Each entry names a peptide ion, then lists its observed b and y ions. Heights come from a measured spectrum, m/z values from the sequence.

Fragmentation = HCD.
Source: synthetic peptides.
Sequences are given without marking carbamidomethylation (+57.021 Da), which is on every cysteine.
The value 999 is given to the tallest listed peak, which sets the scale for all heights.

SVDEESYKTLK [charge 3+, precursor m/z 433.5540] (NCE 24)
147.11;30 "y1", 187.11;100 "b2", 361.24;10 "y3", 434.74;30 "y7 2+",
489.34;10 "y4", 499.26;50 "y8 2+", 556.78;999 "y9 2+", 606.31;60 "y10 2+",
652.40;20 "y5", 739.43;50 "y6", 868.48;60 "y7"

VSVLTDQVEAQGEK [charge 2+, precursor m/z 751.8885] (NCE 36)
147.11;174 "y1", 187.11;634 "b2", 286.18;270 "b3", 333.18;539 "y3",
399.26;32 "b4", 461.24;365 "y4", 532.27;999 "y5", 661.32;888 "y6",
760.38;491 "y7", 888.44;333 "y8", 1003.47;666 "y9", 1104.52;999 "y10",
1217.60;412 "y11"

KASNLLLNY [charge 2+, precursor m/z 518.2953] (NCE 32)
182.08;579 "y1", 200.14;50 "b2", 257.65;20 "b5 2+", 287.17;40 "b3",
296.12;370 "y2", 314.19;60 "b6 2+", 370.74;10 "b7 2+", 401.21;110 "b4",
409.21;30 "y3", 514.30;879 "b5", 627.38;999 "b6", 740.47;470 "b7",
854.51;170 "b8"

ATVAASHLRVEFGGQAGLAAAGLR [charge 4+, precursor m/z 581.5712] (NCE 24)
173.09;20 "b2", 175.12;20 "y1", 244.15;30 "y5 2+", 272.16;10 "b3",
279.67;80 "y6 2+", 288.20;20 "y2", 336.21;50 "y7 2+", 345.22;260 "y3",
364.72;20 "y8 2+", 400.24;20 "y9 2+", 416.26;390 "y4", 487.30;579 "y5",
508.94;60 "b15 3+", 532.61;130 "b16 3+", 551.62;200 "b17 3+", 558.34;619 "y6",
568.31;30 "b11 2+", 589.32;90 "b18 3+", 613.00;120 "b19 3+", 636.67;20 "b20 3+",
637.35;30 "y19 3+", 638.33;20 "b7", 641.85;10 "b12 2+", 660.35;20 "b21 3+",
670.36;30 "b13 2+", 671.42;70 "y7", 698.87;40 "b14 2+", 708.88;10 "y15 2+",
728.44;110 "y8", 762.90;350 "b15 2+", 798.42;130 "b16 2+", 826.93;999 "b17 2+",
883.47;340 "b18 2+", 918.99;110 "b19 2+", 954.51;30 "b20 2+", 955.52;20 "y19 2+"

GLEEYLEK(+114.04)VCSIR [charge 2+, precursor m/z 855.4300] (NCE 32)
171.11;240 "b2", 175.12;190 "y1", 288.20;50 "y2", 300.16;200 "b3",
375.24;200 "y3", 429.20;140 "b4", 535.27;450 "y4", 559.80;50 "y8 2+",
592.26;100 "b5", 634.33;460 "y5", 641.33;70 "y9 2+", 770.38;50 "y11 2+",
834.39;50 "b7", 876.47;569 "y6", 1005.51;999 "y7", 1118.60;869 "y8",
1175.59;50 "b9", 1281.66;490 "y9", 1410.70;180 "y10", 1539.75;60 "y11"

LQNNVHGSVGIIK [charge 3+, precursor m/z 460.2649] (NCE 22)
147.11;50 "y1", 242.15;190 "b2", 260.20;30 "y2", 353.69;30 "b6 2+",
405.75;40 "y8 2+", 430.30;10 "y4", 470.24;10 "b4", 503.76;20 "b10 2+",
512.30;40 "y10 2+", 560.30;20 "b11 2+", 569.32;999 "y11 2+", 633.35;440 "y12 2+",
673.42;80 "y7", 810.48;60 "y8", 1006.51;20 "b10", 1119.59;20 "b11"

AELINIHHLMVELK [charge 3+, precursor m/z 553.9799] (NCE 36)
147.11;420 "y1", 201.09;999 "b2", 260.20;529 "y2", 314.17;160 "b3",
389.24;120 "y3", 435.25;120 "y7 2+", 488.31;110 "y4", 503.78;330 "y8 2+",
521.30;20 "b9 2+", 560.32;100 "y9 2+", 617.34;320 "y10 2+", 619.35;200 "y5",
673.88;280 "y11 2+", 730.43;160 "y12 2+", 732.43;230 "y6", 794.95;20 "y13 2+",
869.49;470 "y7", 928.50;20 "b8", 1006.55;330 "y8", 1119.63;60 "y9",
1233.68;80 "y10"

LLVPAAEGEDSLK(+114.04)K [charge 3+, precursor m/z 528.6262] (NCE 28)
147.11;30 "y1", 227.18;480 "b2", 326.24;70 "b3", 389.25;60 "y2",
417.22;10 "y6 2+", 445.73;10 "y7 2+", 494.33;20 "b5", 502.33;30 "y3",
510.25;10 "y8 2+", 545.77;20 "y9 2+", 565.37;20 "b6", 581.29;30 "y10 2+",
589.37;60 "y4", 629.82;999 "y11 2+", 679.35;330 "y12 2+", 704.39;80 "y5",
833.44;30 "y6", 890.46;130 "y7", 1019.50;70 "y8", 1090.54;110 "y9",
1161.57;60 "y10", 1258.63;10 "y11"

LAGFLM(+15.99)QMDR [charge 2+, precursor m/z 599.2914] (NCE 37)
175.12;899 "y1", 185.13;999 "b2", 242.15;699 "b3", 290.15;216 "y2",
348.64;83 "y5 2+", 389.22;83 "b4", 405.19;117 "y6 2+", 421.19;266 "y3",
507.23;33 "y8 2+", 549.24;816 "y4", 696.28;949 "y5", 809.36;616 "y6",
956.43;100 "y7", 1013.45;433 "y8", 1084.49;216 "y9"